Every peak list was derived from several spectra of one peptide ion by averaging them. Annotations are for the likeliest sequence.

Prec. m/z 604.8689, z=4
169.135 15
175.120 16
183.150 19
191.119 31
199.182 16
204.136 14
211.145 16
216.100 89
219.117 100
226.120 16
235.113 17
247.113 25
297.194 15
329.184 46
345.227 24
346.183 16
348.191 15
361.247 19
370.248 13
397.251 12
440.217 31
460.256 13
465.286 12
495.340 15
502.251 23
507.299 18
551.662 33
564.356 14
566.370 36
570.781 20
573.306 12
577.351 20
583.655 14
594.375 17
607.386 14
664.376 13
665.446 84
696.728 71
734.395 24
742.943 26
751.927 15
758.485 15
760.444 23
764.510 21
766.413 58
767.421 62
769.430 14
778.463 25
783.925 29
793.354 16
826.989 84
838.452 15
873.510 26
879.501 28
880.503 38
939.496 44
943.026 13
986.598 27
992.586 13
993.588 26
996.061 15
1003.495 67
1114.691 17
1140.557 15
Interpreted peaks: 226.120 [internal PAG], 297.194 [internal KAP], 361.247 [y(3)], 370.248 [b(4)], 440.217 [internal PAGVD], 551.662 [y(16)^3], 566.370 [b(6)], 607.386 [y(11)^2], 665.446 [b(7)], 742.943 [y(14)^2], 758.485 [y(7)], 764.510 [b(8)], 778.463 [y(15)^2], 826.989 [y(16)^2], 873.510 [y(8)], 986.598 [y(9)], 1114.691 [y(10)]
Interpretation: VAKAPVVVPAGVDVKIN(+0.98)GQVITIK
Certainty: 99%
PTMs: deamidation on N17
Formula: C111H194N28O31
Theoretical neutral mass: 2415.4465 Da
Organism: Escherichia coli

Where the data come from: Taxon: Escherichia coli. Fragmentation was carried out by HCD.